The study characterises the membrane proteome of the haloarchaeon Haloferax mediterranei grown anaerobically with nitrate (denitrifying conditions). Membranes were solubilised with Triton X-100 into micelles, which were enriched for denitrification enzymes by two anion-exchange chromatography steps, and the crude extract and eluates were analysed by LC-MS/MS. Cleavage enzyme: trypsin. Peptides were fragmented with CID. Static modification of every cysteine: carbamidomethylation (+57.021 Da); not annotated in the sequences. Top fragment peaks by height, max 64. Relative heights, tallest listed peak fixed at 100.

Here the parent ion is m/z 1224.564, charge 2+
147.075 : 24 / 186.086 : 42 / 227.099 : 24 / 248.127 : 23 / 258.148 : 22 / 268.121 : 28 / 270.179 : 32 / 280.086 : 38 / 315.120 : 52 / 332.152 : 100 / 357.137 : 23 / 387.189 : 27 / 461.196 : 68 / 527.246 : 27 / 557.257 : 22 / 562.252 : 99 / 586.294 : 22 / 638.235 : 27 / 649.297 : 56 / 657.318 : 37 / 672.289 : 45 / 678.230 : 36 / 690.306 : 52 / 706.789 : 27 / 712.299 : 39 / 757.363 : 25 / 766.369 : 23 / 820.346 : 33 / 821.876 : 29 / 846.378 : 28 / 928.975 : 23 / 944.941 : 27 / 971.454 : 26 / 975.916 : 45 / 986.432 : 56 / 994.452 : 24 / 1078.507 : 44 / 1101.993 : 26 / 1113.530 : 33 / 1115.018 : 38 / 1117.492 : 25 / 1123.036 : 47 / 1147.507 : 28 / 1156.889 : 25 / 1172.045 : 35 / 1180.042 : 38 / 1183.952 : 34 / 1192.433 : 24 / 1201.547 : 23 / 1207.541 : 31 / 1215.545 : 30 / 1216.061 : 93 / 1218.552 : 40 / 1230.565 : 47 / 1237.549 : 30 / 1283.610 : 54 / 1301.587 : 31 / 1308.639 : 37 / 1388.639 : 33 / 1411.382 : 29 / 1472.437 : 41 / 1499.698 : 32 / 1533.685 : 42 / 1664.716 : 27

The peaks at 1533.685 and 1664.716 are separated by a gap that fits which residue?
The match is methionine (M): gap 131.031, residue mass 131.040.

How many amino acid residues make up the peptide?
The peptide has 22 residues.

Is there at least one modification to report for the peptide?
The answer is no.

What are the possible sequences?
{"EKTPEQAMSDLASQLEQTEQNA": "almost certain"}

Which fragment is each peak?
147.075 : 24 unassigned / 186.086 : 42 y2-H2O / 227.099 : 24 unassigned / 248.127 : 23 unassigned / 258.148 : 22 b2 / 268.121 : 28 unassigned / 270.179 : 32 unassigned / 280.086 : 38 unassigned / 315.120 : 52 unassigned / 332.152 : 100 y3 / 357.137 : 23 unassigned / 387.189 : 27 int SDLA / 461.196 : 68 y4 / 527.246 : 27 unassigned / 557.257 : 22 unassigned / 562.252 : 99 y5 / 586.294 : 22 unassigned / 638.235 : 27 unassigned / 649.297 : 56 unassigned / 657.318 : 37 unassigned / 672.289 : 45 y6-H2O / 678.230 : 36 unassigned / 690.306 : 52 y6 / 706.789 : 27 unassigned / 712.299 : 39 unassigned / 757.363 : 25 unassigned / 766.369 : 23 b7-H2O / 820.346 : 33 unassigned / 821.876 : 29 unassigned / 846.378 : 28 unassigned / 928.975 : 23 unassigned / 944.941 : 27 unassigned / 971.454 : 26 unassigned / 975.916 : 45 unassigned / 986.432 : 56 unassigned / 994.452 : 24 b18(2+) / 1078.507 : 44 unassigned / 1101.993 : 26 unassigned / 1113.530 : 33 unassigned / 1115.018 : 38 unassigned / 1117.492 : 25 b10 / 1123.036 : 47 b20(2+) / 1147.507 : 28 y10 / 1156.889 : 25 unassigned / 1172.045 : 35 unassigned / 1180.042 : 38 b21(2+) / 1183.952 : 34 unassigned / 1192.433 : 24 unassigned / 1201.547 : 23 y11-NH3 / 1207.541 : 31 unassigned / 1215.545 : 30 precursor-H2O(2+) / 1216.061 : 93 precursor-NH3(2+) / 1218.552 : 40 y11 / 1230.565 : 47 b11 / 1237.549 : 30 unassigned / 1283.610 : 54 b12-H2O / 1301.587 : 31 b12 / 1308.639 : 37 unassigned / 1388.639 : 33 b13 / 1411.382 : 29 unassigned / 1472.437 : 41 unassigned / 1499.698 : 32 b14-NH3 / 1533.685 : 42 y14 / 1664.716 : 27 y15

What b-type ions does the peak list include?
b2, b10, b11, b12, b13, b18, b20 and b21.

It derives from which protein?
Extracellular solute-binding protein (rbsB-2, I3R826), residues 490 to 511.

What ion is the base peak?
Peak m/z 332.152 -> y3: the last 3 residues (QNA), charge 1+.